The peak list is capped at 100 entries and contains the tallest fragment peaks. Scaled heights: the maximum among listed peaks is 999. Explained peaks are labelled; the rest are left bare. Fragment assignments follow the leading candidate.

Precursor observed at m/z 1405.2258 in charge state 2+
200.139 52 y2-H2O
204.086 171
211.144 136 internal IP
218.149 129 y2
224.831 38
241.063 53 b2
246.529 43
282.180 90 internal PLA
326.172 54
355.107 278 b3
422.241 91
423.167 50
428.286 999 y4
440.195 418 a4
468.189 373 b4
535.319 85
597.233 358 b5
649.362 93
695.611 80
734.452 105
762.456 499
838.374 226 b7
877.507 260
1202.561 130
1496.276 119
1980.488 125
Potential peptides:
* C[+39.9949]PNIEQLNLSSNKIESMDVLIPLAK (40%)
Neutral mass: 2808.437 Da

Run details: Material from Schistosoma mansoni was analysed. Digest: trypsin.